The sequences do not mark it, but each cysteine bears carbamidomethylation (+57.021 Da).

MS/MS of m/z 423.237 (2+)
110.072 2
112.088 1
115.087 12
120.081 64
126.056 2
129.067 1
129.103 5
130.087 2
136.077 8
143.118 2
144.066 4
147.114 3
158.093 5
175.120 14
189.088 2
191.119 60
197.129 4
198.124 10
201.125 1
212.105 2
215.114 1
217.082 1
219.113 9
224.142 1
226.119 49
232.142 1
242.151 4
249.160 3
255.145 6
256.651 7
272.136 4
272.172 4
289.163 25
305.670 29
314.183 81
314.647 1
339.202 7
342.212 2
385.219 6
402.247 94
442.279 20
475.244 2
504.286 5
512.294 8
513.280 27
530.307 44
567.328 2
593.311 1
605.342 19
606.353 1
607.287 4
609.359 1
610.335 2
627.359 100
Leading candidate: AFPQLGGR (confidence 99%)
Mods: none
Chemical formula: C38H60N12O10
Explained intensity: 82%
Bonds covered: 6 of 7
Protein's organism: Homo sapiens
Precursor neutral mass: 844.459 Da
Order not fixed by the main ion series: A1-F2
Fragment matches: 112.09 Imm-R-NH3, 120.08 Imm-F, 158.09 y1-NH3, 175.12 y1, 191.12 a2, 198.12 PQ-CO internal, 215.11 y2-NH3, 219.11 b2, 226.12 PQ internal, 232.14 y2, 242.15 QL internal, 272.14 y3-NH3, 289.16 y3, 305.67 y6-NH3(2+), 314.18 y6(2+), 339.20 PQL internal, 385.22 y4-NH3, 402.25 y4, 513.28 y5-NH3, 530.31 y5, 610.34 y6-NH3, 627.36 y6

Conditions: The material is from Homo sapiens. The digest was prepared with trypsin. How were the ions fragmented? By HCD.